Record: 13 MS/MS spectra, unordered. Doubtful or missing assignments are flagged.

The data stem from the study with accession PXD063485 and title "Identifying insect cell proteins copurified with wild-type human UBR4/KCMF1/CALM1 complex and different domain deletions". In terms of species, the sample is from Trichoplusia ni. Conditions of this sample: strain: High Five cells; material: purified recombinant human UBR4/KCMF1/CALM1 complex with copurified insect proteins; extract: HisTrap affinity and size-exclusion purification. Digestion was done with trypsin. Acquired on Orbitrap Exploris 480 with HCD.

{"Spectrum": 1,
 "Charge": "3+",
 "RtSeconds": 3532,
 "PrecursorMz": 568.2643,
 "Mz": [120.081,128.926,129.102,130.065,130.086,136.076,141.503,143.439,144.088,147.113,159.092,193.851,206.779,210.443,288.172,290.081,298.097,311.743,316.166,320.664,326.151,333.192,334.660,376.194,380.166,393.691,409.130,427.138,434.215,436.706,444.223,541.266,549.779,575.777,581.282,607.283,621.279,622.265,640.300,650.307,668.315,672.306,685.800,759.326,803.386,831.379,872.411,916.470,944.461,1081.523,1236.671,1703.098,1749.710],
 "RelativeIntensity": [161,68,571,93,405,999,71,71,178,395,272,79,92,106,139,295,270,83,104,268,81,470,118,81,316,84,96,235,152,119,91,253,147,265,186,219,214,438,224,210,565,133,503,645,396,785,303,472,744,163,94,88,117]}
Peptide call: YRNFSYLHC[Carbamidomethyl]EWK 0.99
PTMs: carbamidomethylation on C9; Bonds covered: 9 of 11; From protein: Chromodomain-helicase-DNA-binding protein 7 (LOC113501251, A0A7E5WBN9); Location: 1421-1432; Organism: Trichoplusia ni
Annotated peaks:
mz,ion
120.081,imm F
129.102,y1-H2O+
130.086,y1-NH3+
136.076,imm Y
147.113,y1+
159.092,imm W
290.081,internal C[Carbamidomethyl]E
298.097,internal HC[Carbamidomethyl]
316.166,y2-NH3+
326.151,b5-NH3++
333.192,y2+
334.660,b5++
380.166,y5++
409.130,internal HC[Carbamidomethyl]E-H2O
427.138,internal HC[Carbamidomethyl]E
434.215,b3+
436.706,y6++
444.223,y3-H2O+
541.266,b8++
581.282,b4+
621.279,b9++
622.265,y4+
650.307,b5-H2O+
668.315,b5+
685.800,b10++
759.326,y5+
803.386,a6+
831.379,b6+
872.411,y6+
916.470,a7+
944.461,b7+
1081.523,b8+

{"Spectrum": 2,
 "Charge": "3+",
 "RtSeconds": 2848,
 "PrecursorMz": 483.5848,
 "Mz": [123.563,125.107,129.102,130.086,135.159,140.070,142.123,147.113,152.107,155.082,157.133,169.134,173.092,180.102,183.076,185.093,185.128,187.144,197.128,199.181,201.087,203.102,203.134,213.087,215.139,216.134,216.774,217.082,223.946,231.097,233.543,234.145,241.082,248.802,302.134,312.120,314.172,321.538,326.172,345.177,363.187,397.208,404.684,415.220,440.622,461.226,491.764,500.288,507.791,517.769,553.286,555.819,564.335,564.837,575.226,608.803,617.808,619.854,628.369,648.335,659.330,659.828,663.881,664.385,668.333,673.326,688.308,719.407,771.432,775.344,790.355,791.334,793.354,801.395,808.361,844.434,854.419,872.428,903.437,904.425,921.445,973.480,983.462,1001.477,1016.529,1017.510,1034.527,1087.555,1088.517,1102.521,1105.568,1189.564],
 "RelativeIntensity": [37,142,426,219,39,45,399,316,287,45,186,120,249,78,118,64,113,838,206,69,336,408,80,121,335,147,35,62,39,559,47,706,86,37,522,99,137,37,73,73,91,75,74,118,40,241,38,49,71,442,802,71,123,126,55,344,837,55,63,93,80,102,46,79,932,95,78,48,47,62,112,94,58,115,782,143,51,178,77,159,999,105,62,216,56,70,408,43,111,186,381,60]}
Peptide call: LTEALLC[Carbamidomethyl]REESK 0.99
PTMs: carbamidomethylation on C7; Bonds covered: 10 of 11; From protein: ubiquitinyl hydrolase 1 (LOC113492721, A0A7E5VD15); Location: 1060-1071; Organism: Trichoplusia ni
Annotated peaks:
mz,ion
129.102,y1-H2O+
130.086,y1-NH3+
147.113,y1+
157.133,internal AL-CO
173.092,y3-H2O++
183.076,internal EA-H2O
185.128,internal AL
187.144,a2+
197.128,b2-H2O+
201.087,internal EA
203.102,internal TE-CO
213.087,internal TE-H2O
215.139,b2+
216.134,y2-H2O+
217.082,internal ES
231.097,internal TE
234.145,y2+
302.134,internal TEA
314.172,internal EAL
326.172,b3-H2O+
345.177,y3-H2O+
363.187,y3+
397.208,b4-H2O+
404.684,y6++
415.220,b4+
461.226,y7++
517.769,y8++
553.286,y9++
575.226,internal C[Carbamidomethyl]REE
608.803,y10-H2O++
617.808,y10++
648.335,y5+
659.330,y11-H2O++
659.828,y11-H2O++ M+1
668.333,y11++
790.355,y6-H2O+
791.334,y6-NH3+
808.361,y6+
903.437,y7-H2O+
904.425,y7-NH3+
921.445,y7+
1017.510,y8-NH3+
1034.527,y8+
1087.555,y9-H2O+
1105.568,y9+

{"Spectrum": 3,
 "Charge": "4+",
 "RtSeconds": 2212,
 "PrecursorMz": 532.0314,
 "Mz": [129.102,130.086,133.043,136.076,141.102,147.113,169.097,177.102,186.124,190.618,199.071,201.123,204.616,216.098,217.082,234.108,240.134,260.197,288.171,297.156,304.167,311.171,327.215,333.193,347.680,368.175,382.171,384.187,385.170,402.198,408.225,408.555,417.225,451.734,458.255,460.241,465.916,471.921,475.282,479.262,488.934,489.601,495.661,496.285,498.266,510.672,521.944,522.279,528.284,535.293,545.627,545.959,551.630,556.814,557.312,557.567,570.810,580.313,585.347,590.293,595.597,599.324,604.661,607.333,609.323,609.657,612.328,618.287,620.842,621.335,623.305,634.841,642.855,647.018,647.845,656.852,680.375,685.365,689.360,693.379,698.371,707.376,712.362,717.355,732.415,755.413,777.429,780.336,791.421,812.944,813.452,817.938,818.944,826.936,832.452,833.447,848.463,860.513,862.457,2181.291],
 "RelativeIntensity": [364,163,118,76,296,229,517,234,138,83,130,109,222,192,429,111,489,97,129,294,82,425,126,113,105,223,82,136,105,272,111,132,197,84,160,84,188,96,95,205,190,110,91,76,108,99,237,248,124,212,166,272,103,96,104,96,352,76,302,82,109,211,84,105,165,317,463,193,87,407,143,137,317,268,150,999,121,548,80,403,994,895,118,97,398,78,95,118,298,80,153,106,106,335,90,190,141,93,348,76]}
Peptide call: KDRIREEAAATATPAAAPAQS 0.90
PTMs: none; Bonds covered: 9 of 20; From protein: 60S ribosomal protein L3 (LOC113506956, A0A7E5WYP5); Location: 394-414; Organism: Trichoplusia ni
Annotated peaks:
mz,ion
216.098,y2-H2O+
217.082,y2-NH3+
234.108,y2+
240.134,internal PAA
297.156,internal PAQ
311.171,internal PAAA
384.187,y4-H2O+
385.170,y4-NH3+
402.198,y4+
408.225,internal PAAAP
471.921,b13+++
479.262,internal PAAAPA
496.285,b4-NH3+
535.293,b9++
551.630,b16+++
570.810,b10++
612.328,b11-H2O++
621.335,b11++
647.845,b12-H2O++
656.852,b12++
698.371,b13-H2O++
707.376,b13++
712.362,y8+
791.421,b15++
817.938,b16-H2O++
826.936,b16++
862.457,b17++

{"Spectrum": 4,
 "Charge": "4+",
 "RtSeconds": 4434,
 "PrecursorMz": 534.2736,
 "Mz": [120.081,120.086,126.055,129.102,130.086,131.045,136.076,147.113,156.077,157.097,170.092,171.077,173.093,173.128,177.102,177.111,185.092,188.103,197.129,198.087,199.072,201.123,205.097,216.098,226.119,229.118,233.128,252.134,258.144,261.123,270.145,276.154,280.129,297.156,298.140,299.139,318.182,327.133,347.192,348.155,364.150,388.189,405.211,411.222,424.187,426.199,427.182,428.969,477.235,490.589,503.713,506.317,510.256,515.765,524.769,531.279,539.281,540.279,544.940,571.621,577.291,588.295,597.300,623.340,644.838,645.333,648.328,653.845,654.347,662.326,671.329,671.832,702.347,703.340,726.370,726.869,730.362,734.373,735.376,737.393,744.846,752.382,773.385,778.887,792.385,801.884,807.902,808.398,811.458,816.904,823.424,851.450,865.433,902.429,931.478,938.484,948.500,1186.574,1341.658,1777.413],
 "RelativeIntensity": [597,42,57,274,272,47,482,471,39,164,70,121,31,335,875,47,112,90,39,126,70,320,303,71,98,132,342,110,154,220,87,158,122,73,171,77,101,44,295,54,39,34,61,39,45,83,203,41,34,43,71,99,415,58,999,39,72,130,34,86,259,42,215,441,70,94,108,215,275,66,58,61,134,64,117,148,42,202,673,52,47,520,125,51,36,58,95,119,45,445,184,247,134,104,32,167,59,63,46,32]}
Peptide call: GFLSPYYLNMHLRNSGHK 0.99
PTMs: none; Bonds covered: 11 of 17; From protein: Zinc finger protein 91-like (LOC113507241, A0A7E5X0B4); Location: 1130-1147; Organism: Trichoplusia ni
Annotated peaks:
mz,ion
120.081,imm F
129.102,y1-H2O+
130.086,y1-NH3+
136.076,imm Y
147.113,y1+
177.102,a2+
205.097,b2+
318.182,b3+
348.155,internal SPY
405.211,b4+
424.187,internal PYY
490.589,y12+++
531.279,y9-H2O++
540.279,y9++
544.940,y13+++
577.291,y14+++
588.295,y10-H2O++
597.300,y10++
644.838,y11-H2O++
645.333,y11-NH3++
653.845,y11++
654.347,y11++ M+1
726.370,y12-H2O++
726.869,y12-NH3++
735.376,y12++
807.902,y13-H2O++
808.398,y13-NH3++
811.458,y7+
816.904,y13++
865.433,y14++
931.478,y8-NH3+
948.500,y8+
1186.574,b10+

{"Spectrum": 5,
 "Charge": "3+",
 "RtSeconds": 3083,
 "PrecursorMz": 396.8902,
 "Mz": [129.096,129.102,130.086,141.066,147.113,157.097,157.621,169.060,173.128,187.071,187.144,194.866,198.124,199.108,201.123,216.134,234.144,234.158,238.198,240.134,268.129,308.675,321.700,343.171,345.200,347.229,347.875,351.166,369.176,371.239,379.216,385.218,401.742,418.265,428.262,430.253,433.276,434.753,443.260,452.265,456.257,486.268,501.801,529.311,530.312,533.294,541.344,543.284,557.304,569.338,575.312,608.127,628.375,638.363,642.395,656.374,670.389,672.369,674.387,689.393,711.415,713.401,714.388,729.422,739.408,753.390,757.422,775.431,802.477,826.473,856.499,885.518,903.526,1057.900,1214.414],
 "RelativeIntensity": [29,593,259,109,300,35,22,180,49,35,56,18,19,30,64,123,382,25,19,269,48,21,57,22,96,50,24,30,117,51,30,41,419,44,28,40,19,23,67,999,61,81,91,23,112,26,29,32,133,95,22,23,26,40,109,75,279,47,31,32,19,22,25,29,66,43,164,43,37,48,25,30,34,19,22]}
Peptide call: EGVTLRDALSK 0.99
PTMs: none; Bonds covered: 10 of 10; From protein: non-specific serine/threonine protein kinase (LOC113493668, A0A7E5VGT0); Location: 147-157; Organism: Trichoplusia ni
Annotated peaks:
mz,ion
129.102,y1-H2O+
130.086,y1-NH3+
147.113,y1+
157.097,internal GV
169.060,b2-H2O+
187.071,b2+
201.123,y4-NH3++
216.134,y2-H2O+
234.144,y2+
268.129,b3-H2O+
343.171,internal RDA
345.200,y6++
347.229,y3+
369.176,b4-H2O+
371.239,internal TLR
385.218,internal LRD
401.742,y7++
418.265,y4+
443.260,y8-H2O++
452.265,y8++
456.257,internal LRDA
486.268,internal TLRD
501.801,y9++
530.312,y10++
533.294,y5+
628.375,a6+
638.363,b6-H2O+
656.374,b6+
672.369,y6-NH3+
689.393,y6+
753.390,b7-H2O+
802.477,y7+
885.518,y8-H2O+
903.526,y8+

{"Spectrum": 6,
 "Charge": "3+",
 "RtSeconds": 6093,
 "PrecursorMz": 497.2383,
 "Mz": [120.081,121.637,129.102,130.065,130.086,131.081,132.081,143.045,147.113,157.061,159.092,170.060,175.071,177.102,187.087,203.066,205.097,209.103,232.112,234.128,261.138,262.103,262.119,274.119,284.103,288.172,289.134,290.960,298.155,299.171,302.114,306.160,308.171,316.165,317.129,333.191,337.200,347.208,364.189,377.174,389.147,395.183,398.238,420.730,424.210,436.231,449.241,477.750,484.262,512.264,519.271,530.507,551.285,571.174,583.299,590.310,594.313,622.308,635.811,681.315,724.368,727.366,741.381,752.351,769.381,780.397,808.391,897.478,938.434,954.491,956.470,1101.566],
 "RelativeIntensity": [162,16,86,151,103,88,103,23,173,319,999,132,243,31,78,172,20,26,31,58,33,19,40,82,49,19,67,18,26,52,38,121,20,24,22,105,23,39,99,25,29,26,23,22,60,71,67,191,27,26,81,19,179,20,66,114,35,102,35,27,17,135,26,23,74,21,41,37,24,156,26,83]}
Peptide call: SDWFGGIHAWWK 0.99
PTMs: none; Bonds covered: 10 of 11; From protein: Uncharacterized protein LOC113496134 (LOC113496134, A0A7E5VRY9); Location: 151-162; Organism: Trichoplusia ni
Annotated peaks:
mz,ion
120.081,imm F
129.102,y1-H2O+
130.086,y1-NH3+
147.113,y1+
159.092,imm W
175.071,a2+
177.102,internal FG-CO
203.066,b2+
205.097,internal FG
209.103,internal HA
262.119,internal FGG
274.119,internal DW-CO
302.114,internal DW
308.171,internal GIH
316.165,y2-NH3+
333.191,y2+
364.189,y5++
389.147,b3+
395.183,internal HAW
420.730,y6++
449.241,y7++
477.750,y8++
519.271,y3+
551.285,y9++
590.310,y4+
635.811,y10-NH3++
727.366,y5+
897.478,y7+
954.491,y8+
1101.566,y9+

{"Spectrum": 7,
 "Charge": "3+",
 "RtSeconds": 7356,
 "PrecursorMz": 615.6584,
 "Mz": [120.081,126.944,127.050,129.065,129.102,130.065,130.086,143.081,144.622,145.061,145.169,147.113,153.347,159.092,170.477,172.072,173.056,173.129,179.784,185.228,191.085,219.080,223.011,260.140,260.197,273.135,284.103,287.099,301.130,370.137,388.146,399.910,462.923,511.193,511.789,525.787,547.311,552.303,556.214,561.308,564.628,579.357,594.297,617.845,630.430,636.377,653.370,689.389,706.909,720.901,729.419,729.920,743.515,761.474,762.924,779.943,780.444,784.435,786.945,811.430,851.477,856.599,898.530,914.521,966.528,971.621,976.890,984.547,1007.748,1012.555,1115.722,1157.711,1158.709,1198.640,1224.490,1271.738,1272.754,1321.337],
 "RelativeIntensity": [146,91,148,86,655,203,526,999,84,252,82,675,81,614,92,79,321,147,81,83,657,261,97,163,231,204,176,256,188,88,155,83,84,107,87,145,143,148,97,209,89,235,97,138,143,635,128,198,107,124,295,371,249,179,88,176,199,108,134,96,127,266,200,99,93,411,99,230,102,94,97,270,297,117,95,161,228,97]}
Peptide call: DGNTWNWDIIRTILK 0.99
PTMs: none; Bonds covered: 11 of 14; From protein: Rapamycin-insensitive companion of mTOR (LOC113494981, A0A7E5VM20); Location: 638-652; Organism: Trichoplusia ni
Annotated peaks:
mz,ion
129.102,y1-H2O+
130.086,y1-NH3+
145.061,a2+
147.113,y1+
159.092,imm W
173.056,b2+
260.197,y2+
287.099,b3+
370.137,b4-H2O+
388.146,b4+
556.214,b5-H2O+
579.357,y9++
630.430,y5+
636.377,y10++
720.901,y11-NH3++
729.419,y11++
729.920,y11++ M+1
743.515,y6+
779.943,y12++
780.444,y12++ M+1
856.599,y7+
971.621,y8+
1157.711,y9+
1158.709,y9+ M+1
1271.738,y10+

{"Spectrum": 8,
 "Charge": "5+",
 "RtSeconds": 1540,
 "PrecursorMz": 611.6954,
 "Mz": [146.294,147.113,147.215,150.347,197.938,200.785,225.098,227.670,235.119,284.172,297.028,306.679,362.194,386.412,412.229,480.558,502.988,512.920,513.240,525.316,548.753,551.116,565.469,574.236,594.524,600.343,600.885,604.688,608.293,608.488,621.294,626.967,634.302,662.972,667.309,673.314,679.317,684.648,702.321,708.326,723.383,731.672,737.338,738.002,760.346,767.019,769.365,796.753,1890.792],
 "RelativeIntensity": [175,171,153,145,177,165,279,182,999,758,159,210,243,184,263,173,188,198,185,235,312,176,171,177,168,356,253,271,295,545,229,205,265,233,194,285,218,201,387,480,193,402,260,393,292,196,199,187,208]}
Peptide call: HPSHAGGGTNHTLSISHSTSSSSSQSIQHK 0.60
Annotated peaks:
mz,ion
147.113,y1+
235.119,b2+
284.172,y2+
306.679,y5++
362.194,y6-NH3++
412.229,y3+
525.316,y4+
608.293,prec-NH3^5
608.488,prec-NH3^5 M+1
634.302,b13++
673.314,y13-H2O++
723.383,y6-NH3+
769.365,b16-NH3++

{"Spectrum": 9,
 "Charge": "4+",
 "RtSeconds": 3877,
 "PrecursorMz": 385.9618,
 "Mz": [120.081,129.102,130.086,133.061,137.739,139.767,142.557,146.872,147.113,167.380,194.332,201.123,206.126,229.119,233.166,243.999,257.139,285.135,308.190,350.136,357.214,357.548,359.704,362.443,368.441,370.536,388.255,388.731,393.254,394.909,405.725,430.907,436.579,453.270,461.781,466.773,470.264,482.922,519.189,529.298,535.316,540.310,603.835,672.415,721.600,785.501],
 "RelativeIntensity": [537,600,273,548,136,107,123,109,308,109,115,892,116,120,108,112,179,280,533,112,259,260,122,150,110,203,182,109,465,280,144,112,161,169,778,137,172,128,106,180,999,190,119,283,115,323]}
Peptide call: DQDIFHLQRQLK 0.99
PTMs: none; Bonds covered: 7 of 11; From protein: Mediator of RNA polymerase II transcription subunit 4 (LOC113496803, A0A7E5VUE4); Location: 84-95; Organism: Trichoplusia ni
Annotated peaks:
mz,ion
120.081,imm F
129.102,y1-H2O+
130.086,y1-NH3+
147.113,y1+
201.123,internal DI-CO
229.119,internal DI
257.139,internal FH-CO
285.135,internal FH
308.190,y7+++
357.214,y8+++
357.548,y8+++ M+1
388.255,y3+
393.254,y6++
394.909,y9+++
453.270,y7-NH3++
461.781,y7++
535.316,y8++
672.415,y5+
785.501,y6+

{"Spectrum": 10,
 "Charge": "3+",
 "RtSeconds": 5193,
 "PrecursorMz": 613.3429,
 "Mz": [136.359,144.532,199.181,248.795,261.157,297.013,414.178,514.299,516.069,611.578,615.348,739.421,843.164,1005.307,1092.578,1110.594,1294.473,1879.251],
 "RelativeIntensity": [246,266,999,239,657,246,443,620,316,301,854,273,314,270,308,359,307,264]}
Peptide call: LIEFHVIGNSLTGPVNK 0.90
PTMs: none; Bonds covered: 5 of 16; From protein: histone acetyltransferase (LOC113499825, A0A7E5W696); Location: 477-493; Organism: Trichoplusia ni
Annotated peaks:
mz,ion
199.181,a2+
261.157,y2+
414.178,internal EFH
514.299,y5+
615.348,y6+
739.421,b6+
1092.578,b10-H2O+
1110.594,b10+

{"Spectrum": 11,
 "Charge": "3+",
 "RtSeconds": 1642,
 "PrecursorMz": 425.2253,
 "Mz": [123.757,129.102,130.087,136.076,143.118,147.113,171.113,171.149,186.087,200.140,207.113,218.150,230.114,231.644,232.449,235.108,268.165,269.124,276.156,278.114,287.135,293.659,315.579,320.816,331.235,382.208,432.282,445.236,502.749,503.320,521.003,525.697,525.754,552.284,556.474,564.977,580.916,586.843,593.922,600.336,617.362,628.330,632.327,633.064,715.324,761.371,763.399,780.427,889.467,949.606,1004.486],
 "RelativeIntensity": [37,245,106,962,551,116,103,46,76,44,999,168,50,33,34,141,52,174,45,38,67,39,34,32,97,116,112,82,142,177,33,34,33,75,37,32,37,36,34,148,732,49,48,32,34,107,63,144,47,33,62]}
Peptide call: AVVDKENEIEK 0.99
PTMs: none; Bonds covered: 7 of 10; From protein: Ankyrin-1-like isoform X1 (LOC113497879, A0A7E5VYS0); Location: 1965-1975; Organism: Trichoplusia ni
Annotated peaks:
mz,ion
129.102,y1-H2O+
130.087,y1-NH3+
143.118,a2+
147.113,y1+
171.113,b2+
276.156,y2+
445.236,y7++
502.749,y8++
552.284,y9++
632.327,y5+
761.371,y6+
889.467,y7+
1004.486,y8+

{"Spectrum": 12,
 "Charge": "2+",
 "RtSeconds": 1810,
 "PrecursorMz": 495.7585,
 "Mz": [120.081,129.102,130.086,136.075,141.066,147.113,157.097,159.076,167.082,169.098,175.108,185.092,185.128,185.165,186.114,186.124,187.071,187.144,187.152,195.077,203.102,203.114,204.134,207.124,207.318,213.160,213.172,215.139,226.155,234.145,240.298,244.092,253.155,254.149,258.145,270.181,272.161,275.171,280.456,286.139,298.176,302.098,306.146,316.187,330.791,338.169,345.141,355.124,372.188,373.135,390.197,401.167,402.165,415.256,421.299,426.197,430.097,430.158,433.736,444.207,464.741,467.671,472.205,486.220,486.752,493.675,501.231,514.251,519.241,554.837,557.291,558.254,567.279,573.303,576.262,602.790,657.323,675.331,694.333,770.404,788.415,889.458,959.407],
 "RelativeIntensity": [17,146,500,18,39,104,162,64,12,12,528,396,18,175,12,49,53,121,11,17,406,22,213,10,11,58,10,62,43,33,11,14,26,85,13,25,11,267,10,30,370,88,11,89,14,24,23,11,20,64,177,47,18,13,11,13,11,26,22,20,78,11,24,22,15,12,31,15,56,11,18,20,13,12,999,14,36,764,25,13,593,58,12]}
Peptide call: TTLVGEDAGK 0.99
PTMs: none; Bonds covered: 9 of 9; From protein: RE1-silencing transcription factor-like isoform X4 (LOC113493546, A0A7E5VGK3); Location: 1006-1015; Organism: Trichoplusia ni
Annotated peaks:
mz,ion
129.102,y1-H2O+
130.086,y1-NH3+
147.113,y1+
157.097,internal VG
159.076,internal GE-CO
175.108,a2+
185.092,b2-H2O+
185.165,internal LV-CO
186.124,y2-H2O+
187.071,internal GE
187.144,internal TL-CO
203.102,b2+
204.134,y2+
213.160,internal LV
215.139,internal TL
244.092,internal DAG
258.145,y3-NH3+
270.181,internal LVG
275.171,y3+
286.139,internal VGE
298.176,b3-H2O+
302.098,internal GED
316.187,b3+
338.169,y7++
372.188,y4-H2O+
373.135,internal GEDA
390.197,y4+
401.167,internal VGED
415.256,b4+
486.752,prec-H2O++
501.231,y5-H2O+
519.241,y5+
558.254,y6-H2O+
576.262,y6+
657.323,y7-H2O+
675.331,y7+
770.404,y8-H2O+
788.415,y8+
889.458,y9+

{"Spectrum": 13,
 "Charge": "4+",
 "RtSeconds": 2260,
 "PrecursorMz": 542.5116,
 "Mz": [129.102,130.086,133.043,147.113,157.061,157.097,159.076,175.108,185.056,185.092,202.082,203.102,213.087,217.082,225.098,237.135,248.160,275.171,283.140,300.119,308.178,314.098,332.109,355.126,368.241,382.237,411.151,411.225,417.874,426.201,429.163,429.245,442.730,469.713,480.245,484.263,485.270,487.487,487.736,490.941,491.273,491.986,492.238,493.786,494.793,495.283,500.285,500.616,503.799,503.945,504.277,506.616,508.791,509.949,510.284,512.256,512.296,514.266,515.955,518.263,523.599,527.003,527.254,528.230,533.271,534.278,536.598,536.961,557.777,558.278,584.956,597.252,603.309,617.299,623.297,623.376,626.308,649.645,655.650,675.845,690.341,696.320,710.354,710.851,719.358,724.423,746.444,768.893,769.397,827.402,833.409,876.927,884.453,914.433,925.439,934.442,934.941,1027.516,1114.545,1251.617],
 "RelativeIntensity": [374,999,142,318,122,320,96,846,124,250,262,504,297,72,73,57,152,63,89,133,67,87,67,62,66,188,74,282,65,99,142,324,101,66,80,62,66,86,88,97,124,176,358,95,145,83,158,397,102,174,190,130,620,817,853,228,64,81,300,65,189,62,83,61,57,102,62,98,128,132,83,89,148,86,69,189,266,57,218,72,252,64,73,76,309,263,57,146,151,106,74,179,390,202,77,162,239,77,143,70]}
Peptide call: TTPDSEVSVHSISHSSSPGQK 0.99
PTMs: none; Bonds covered: 17 of 20; From protein: TATA element modulatory factor (LOC113498367, A0A7E5W0R4); Location: 208-228; Organism: Trichoplusia ni
Annotated peaks:
mz,ion
129.102,y1-H2O+
130.086,y1-NH3+
147.113,y1+
175.108,a2+
185.092,b2-H2O+
203.102,b2+
275.171,y2+
283.140,internal PGQ
300.119,internal PDS
314.098,internal DSE-H2O
332.109,internal DSE
417.874,y12+++
429.163,internal PDSE
429.245,y4+
491.986,y19++++
492.238,y19++++ M+1
514.266,y10++
528.230,internal PDSEV
557.777,y11++
558.278,y11++ M+1
584.956,y17+++
603.309,y6+
617.299,y12-H2O++
623.297,y18+++
626.308,y12++
655.650,y19+++
675.845,y13++
690.341,y7+
710.354,y14-H2O++
710.851,y14-NH3++
719.358,y14++
768.893,y15++
769.397,y15++ M+1
827.402,y8+
833.409,y16++
876.927,y17++
914.433,y9+
925.439,y18-H2O++
934.442,y18++
934.941,y18++ M+1
1027.516,y10+
1114.545,y11+
1251.617,y12+